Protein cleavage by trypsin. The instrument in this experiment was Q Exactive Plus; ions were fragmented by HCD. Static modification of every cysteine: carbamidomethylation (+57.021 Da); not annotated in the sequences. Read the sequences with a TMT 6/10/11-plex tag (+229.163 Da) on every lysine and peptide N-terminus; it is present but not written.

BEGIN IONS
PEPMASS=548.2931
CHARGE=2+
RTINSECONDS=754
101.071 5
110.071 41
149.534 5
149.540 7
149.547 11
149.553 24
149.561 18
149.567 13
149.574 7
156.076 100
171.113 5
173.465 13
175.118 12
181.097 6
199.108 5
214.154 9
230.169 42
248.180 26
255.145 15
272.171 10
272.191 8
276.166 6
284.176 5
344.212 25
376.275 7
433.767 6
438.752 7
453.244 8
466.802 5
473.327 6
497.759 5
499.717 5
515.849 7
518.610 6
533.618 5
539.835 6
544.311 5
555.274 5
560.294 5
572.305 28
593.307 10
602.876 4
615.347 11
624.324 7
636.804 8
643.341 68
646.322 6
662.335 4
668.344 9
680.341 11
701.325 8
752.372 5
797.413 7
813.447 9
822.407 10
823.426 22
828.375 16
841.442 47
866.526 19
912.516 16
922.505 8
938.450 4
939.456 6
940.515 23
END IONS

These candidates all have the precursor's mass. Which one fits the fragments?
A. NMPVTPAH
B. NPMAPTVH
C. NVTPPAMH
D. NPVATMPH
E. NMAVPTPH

Candidate B. b and y ions that find a matching peak: 5 for A, 9 for B, 4 for C, 4 for D and 4 for E.

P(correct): 95%
Fragment matches: 110.071: imm(H), 156.076: y(1), 171.113: int(PT-CO), 181.097: int(PT-H2O), 199.108: int(PT), 230.169: cleaved tag, 255.145: y(2), 344.212: b(1), 453.244: y(4), 544.311: a(3), 555.274: b(3)-NH3, 572.305: b(3), 615.347: a(4), 643.341: b(4), 752.372: y(7), 813.447: a(6), 823.426: b(6)-H2O, 841.442: b(6), 912.516: a(7), 922.505: b(7)-H2O, 940.515: b(7)